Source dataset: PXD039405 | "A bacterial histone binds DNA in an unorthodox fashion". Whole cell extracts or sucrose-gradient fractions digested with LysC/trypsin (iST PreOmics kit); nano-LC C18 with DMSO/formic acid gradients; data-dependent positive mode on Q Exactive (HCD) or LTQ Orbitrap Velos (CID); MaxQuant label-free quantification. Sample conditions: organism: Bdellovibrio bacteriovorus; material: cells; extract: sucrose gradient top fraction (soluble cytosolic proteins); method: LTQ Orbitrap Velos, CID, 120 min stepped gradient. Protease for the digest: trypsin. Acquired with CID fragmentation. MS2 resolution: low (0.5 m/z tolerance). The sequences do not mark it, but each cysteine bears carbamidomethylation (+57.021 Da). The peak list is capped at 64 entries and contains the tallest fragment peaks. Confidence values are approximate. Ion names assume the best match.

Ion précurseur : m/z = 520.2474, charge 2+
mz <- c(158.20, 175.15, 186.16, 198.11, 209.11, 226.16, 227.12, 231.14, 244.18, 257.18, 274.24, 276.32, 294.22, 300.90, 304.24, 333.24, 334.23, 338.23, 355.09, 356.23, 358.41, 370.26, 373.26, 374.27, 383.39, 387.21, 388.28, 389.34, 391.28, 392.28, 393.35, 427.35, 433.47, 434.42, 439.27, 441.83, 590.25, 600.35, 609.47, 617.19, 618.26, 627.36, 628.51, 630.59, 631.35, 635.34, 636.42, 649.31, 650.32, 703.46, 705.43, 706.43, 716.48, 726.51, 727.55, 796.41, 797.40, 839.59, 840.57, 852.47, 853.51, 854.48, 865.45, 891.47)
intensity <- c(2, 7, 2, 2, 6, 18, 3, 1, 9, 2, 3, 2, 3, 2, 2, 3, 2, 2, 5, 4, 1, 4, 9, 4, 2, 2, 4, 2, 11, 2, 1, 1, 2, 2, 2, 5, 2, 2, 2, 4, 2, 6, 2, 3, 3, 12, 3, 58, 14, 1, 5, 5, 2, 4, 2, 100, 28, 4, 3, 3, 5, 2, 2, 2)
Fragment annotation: y1 175.15; y2 274.24; y5 649.31; y6 796.41; b2 244.18; b3 391.28; b5 635.34; b7 865.45; y1-NH3 158.20; y3-NH3 388.28; b2-H2O 226.16; b3-H2O 373.26; b3 iso1 392.28; b5 iso1 636.42; y5 iso1 650.32; y6 iso1 797.40
Sequence: DKFEDMVR
Certainty: probable, 95%
Elemental formula: C44H70N12O15S
Theoretical neutral mass: 1038.4804 Da
Error: -0.2 ppm
Protein match: Zn-dependent protease (B9G79_13770, A0A1Z3NAS2)
Residues: 355-362
Protein's organism: Bdellovibrio bacteriovorus
Order taken from the database: D1-K2, E4-D5